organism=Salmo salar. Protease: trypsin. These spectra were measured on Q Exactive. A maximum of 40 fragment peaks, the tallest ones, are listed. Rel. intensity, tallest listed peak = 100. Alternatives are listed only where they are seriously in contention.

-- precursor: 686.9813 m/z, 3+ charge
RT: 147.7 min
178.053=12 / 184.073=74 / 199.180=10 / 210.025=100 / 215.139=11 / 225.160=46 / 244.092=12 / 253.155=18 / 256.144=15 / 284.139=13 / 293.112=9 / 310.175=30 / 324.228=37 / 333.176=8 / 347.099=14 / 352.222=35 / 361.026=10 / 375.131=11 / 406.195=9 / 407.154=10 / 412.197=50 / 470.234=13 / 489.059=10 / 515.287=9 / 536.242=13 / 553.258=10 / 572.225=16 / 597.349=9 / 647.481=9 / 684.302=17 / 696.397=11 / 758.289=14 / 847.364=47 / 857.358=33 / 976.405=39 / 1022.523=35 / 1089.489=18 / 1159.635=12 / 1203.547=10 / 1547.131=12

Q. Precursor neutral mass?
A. The m/z less the proton mass (1.00728), all multiplied by 3, is 2057.922 Da.

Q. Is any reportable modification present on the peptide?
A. Yes, the peptide bears carbamidomethylation on C3.

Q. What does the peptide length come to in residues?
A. Residue count: 16.

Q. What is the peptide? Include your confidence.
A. GEC[+57.0215]PWQVLLEYMNEYK, probability 99%

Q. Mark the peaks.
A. 412.197 = int PWQ, 847.364 = y6, 976.405 = y7, 857.358 = b7, 310.175 = y2, 1089.489 = y8, 684.302 = y5, 572.225 = int C[+57.0215]PWQ, 758.289 = b6, 347.099 = b3, 375.131 = int MNE, 407.154 = int NEY, 553.258 = y4, 406.195 = int LEY